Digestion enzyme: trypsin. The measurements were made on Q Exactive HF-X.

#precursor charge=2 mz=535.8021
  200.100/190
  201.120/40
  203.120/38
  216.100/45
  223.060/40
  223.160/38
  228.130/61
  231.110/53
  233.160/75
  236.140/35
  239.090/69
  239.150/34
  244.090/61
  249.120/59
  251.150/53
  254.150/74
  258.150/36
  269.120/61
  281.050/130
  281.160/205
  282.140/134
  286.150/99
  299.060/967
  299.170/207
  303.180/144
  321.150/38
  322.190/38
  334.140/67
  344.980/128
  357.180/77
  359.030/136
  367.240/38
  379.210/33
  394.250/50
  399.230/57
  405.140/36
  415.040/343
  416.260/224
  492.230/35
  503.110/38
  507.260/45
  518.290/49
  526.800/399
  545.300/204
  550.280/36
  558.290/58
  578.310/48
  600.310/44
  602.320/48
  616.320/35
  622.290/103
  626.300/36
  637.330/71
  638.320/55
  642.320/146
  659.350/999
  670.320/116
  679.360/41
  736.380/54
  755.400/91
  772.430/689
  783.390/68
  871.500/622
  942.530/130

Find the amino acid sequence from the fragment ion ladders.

The precursor appears at m/z 535.8021 with charge 2+; its neutral mass is 1069.590 Da.

y series | from C-terminus | start H2O + H+ (19.018):
y2 303.180: +284.162 = maybe Q + R; order not shown
y3 416.260: +113.080 = L/I
y4 545.300: +129.040 = E
y5 659.350: +114.050 = N
y6 772.430: +113.080 = L/I
y7 871.500: +99.070 = V
y8 942.530: +71.030 = A
Gap between the last y ion and the whole peptide (MH+): 128.07 = Q

Series: b; read from: N-terminus; start: a proton (1.007):
b2 200.100: +199.093 = maybe A + Q; order not shown
b3 299.170: +99.070 = V

Result: QAVLNEL[284.162 Da], incomplete where a mass is shown. L is written for L/I.

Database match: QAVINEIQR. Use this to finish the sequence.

QR accounts for the 284.162 gap (calc. 284.160).
Its calculated mass is 1069.588 Da, and the precursor gives 1069.590.

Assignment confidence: very strong, 99%
Peaks accounted for: 659.350 -> y5 | 772.430 -> y6 | 871.500 -> y7 | 526.800 -> parent-H2O²⁺ | 416.260 -> y3 | 299.170 -> b3 | 281.160 -> b3-H2O | 545.300 -> y4 | 200.100 -> b2 | 642.320 -> y5-NH3 | 303.180 -> y2 | 282.140 -> b3-NH3 | 942.530 -> y8 | 286.150 -> y2-NH3 | 755.400 -> y6-NH3 | 637.330 -> b6-H2O | 244.090 -> internal NE | 399.230 -> y3-NH3 | 638.320 -> b6-NH3 | 394.250 -> b4-H2O